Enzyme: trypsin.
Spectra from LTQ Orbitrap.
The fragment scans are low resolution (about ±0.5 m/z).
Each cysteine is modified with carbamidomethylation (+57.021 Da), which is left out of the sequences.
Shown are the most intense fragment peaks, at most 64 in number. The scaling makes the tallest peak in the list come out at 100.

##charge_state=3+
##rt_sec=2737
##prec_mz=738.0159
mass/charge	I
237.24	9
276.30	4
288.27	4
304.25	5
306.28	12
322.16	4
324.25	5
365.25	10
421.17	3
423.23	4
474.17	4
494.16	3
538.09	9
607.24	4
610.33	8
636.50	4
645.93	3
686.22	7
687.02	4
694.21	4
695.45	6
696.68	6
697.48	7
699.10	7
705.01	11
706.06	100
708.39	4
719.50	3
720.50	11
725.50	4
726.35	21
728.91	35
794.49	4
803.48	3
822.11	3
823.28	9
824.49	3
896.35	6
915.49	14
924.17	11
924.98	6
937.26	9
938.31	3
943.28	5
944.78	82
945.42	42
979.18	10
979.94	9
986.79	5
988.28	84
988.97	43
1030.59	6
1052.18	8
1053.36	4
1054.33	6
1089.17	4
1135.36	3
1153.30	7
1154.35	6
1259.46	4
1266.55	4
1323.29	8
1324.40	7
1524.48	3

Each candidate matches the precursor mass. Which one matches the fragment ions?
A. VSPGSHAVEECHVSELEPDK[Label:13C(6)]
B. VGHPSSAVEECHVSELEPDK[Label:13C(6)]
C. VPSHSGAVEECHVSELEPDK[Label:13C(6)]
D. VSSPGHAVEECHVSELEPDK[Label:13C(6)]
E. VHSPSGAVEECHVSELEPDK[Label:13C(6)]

Candidate E.

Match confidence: 0.99
Assignments:
237.24 b2
304.25 y5^2
306.28 b3-H2O
324.25 b3
365.25 y3
421.17 b4
494.16 y4
607.24 y5
610.33 y10^2
645.93 b12^2
695.45 b13^2
705.01 y19^3
803.48 b15^2
823.28 y7
896.35 y16^2
915.49 b17-H2O^2
924.17 b17^2
944.78 y17^2
988.28 y18^2
1030.59 b19^2
1153.30 b11
1154.35 b11 iso1